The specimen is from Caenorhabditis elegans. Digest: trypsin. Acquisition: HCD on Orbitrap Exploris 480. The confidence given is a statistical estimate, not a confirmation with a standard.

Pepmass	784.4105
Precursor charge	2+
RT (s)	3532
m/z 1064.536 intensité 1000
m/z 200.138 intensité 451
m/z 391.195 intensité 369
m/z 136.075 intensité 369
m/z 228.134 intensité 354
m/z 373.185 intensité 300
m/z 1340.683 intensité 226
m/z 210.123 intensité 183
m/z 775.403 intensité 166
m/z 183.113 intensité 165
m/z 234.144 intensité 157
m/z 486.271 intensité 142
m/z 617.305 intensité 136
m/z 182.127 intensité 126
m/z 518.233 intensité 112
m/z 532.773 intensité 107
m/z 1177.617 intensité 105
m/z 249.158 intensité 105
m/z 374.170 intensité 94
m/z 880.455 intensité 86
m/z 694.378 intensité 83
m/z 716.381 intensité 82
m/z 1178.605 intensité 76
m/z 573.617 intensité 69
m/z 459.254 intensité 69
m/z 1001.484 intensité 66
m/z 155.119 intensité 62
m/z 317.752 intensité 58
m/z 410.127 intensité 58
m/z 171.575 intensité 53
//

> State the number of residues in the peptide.
Peptide length = 13 residues.

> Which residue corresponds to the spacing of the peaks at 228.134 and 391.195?
Measured gap 163.061 versus residue mass 163.063: a match to tyrosine (Y).

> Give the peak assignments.
234.144 is y2, 694.378 is y6, 880.455 is y7, 1064.536 is y9, 532.773 is y9++, 1177.617 is y10, 1340.683 is y11, 228.134 is b2, 391.195 is b3, 210.123 is b2-H2O, 373.185 is b3-H2O, 374.170 is b3-NH3, 486.271 is b4-H2O, 200.138 is a2, 775.403 is parent-H2O++, 617.305 is internal-PSWFV, 136.075 is immonium Y

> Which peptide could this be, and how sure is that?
{"QVYIPSWFVVDSK": "99%"}

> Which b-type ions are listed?
b2 and b3.

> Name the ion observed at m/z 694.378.
m/z 694.378 = y6; the last 6 residues (FVVDSK), charge 1+.

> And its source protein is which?
WD repeat-containing protein 48 homolog (wdr-48, Q20059), residues 444 to 456.

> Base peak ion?
The signal at m/z 1064.536 corresponds to y9, namely the last 9 residues (PSWFVVDSK), charge 1+.